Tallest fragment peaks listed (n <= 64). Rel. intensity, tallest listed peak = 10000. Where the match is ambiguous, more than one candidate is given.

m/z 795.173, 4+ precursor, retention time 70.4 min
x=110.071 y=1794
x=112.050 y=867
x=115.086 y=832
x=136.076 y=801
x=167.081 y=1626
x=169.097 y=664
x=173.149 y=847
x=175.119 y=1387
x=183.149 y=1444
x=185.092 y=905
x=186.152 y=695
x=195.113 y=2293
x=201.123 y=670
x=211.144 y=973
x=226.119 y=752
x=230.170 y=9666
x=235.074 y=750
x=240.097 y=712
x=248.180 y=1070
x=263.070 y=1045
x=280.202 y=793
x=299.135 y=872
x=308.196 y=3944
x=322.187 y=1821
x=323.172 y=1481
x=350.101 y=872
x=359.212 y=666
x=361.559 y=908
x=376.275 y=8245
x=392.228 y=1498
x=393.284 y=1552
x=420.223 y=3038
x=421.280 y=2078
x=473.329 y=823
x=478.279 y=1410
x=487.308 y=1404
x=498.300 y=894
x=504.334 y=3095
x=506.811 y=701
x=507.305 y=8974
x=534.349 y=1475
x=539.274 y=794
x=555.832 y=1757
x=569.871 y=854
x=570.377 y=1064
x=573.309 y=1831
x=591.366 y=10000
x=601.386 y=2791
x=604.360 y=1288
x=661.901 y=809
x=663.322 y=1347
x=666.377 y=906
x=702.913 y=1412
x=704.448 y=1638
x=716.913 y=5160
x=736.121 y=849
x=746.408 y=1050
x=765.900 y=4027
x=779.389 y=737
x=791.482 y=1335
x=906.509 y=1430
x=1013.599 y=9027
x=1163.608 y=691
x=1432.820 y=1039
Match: [+229.1629]-EVDK[+229.1629]T[+79.9663]PPPQPPLISSM[+15.9949]DSISQK[+229.1629] [99%]
Modifications: a TMT 6/10/11-plex tag on the N-terminus, a TMT 6/10/11-plex tag on K4, phosphorylation on T5, oxidation on M16 and a TMT 6/10/11-plex tag on K22 | Elemental formula: C128[13C]12H233N29[15N]3O46PS | Calculated mass: 3176.6649 Da | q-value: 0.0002 | Protein's organism: Homo sapiens | Neutral mass: 3176.663 Da
Assigned peaks:
183.15  int(PL-CO)
195.11  int(PP)
201.12  int(IS)
211.14  int(PL)
226.12  int(PQ)
230.17  cleaved tag
235.07  int(SM[+15.9949])
263.07  int(M[+15.9949]D)
308.20  int(PPL)
323.17  int(PPQ)
350.10  int(SM[+15.9949]D)
359.21  b1
376.28  y1
420.22  int(PPPQ)
421.28  int(PPLI)
487.31  y2-NH3
504.33  y2
507.31  b5-H3PO4++
555.83  b6-H3PO4++
573.31  b3
591.37  y3
604.36  b7-H3PO4++
704.45  y4
716.91  b9-H3PO4++
765.90  b9++
791.48  y5
906.51  y6
1013.60  b5-H3PO4
1163.61  y9-CH4SO
1432.82  b9-H3PO4

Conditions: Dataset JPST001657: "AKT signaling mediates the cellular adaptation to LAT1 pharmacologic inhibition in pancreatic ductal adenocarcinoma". Organism: Homo sapiens. The protein sample was treated with trypsin for digestion. The mass spectrometer was Q Exactive.